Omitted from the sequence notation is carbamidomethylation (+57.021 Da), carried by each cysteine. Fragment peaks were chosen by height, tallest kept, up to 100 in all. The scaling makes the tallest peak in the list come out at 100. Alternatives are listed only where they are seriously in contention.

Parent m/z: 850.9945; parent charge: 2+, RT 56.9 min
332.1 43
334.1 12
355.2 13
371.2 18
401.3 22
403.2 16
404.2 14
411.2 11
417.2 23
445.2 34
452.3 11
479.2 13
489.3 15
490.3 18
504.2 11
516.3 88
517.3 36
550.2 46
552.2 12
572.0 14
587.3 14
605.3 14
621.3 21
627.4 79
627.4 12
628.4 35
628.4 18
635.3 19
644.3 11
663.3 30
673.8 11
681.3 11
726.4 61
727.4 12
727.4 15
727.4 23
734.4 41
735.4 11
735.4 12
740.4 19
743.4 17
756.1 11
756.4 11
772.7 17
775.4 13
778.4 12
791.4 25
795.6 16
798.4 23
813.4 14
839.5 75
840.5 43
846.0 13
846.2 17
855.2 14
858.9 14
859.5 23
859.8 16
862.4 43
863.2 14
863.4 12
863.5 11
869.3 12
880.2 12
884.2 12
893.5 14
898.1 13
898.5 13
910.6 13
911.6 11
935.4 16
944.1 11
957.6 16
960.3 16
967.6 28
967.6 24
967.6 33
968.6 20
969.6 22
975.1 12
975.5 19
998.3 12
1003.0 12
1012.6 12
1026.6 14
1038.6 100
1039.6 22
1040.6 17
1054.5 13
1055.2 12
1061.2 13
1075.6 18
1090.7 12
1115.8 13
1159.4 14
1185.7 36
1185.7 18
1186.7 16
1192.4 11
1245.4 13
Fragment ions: 332.1 is b3; 401.3 is y3; 417.2 is a4; 445.2 is b4; 516.3 is b5; 517.3 is b5 isotope; 627.4 is y5; 635.3 is a6; 663.3 is b6; 726.4 is y6; 727.4 is y6 isotope; 734.4 is b7; 735.4 is b7 isotope; 791.4 is b8; 839.5 is y7; 840.5 is y7 isotope; 862.4 is b9; 893.5 is y8-NH3; 910.6 is y8; 967.6 is y9; 968.6 is y9 isotope; 975.5 is b10; 1038.6 is y10; 1039.6 is y10 isotope; 1185.7 is y11
Suggested sequence: LAM(+15.99)LAFAGALVPELLR (confidence 0.99)
Modified residues: oxidation on M3 | Chemical formula: C79H133N19O20S | Calculated monoisotopic mass: 1699.9695 Da | Intensity explained: 45% | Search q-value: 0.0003 | Measured neutral mass: 1699.974 Da | Residues whose order the peaks leave open: L1-M3, P12-E13, L14-R16

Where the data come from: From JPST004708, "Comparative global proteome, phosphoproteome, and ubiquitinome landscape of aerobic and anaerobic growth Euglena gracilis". Source species: Euglena gracilis. Experimental condition: strain: NIES-48; material: cells; treatment: anaerobic (sealed, dark, no shaking, 2 days); medium: nitrogen-free modified Cramer-Myers medium pH 3.5; extract: K-epsilon-GG ubiquitin remnant peptide enrichment; method: timsTOF HT, 60 min gradient, DDA. Protein digestion was performed with trypsin. The fragment scans are low resolution (about ±0.5 m/z).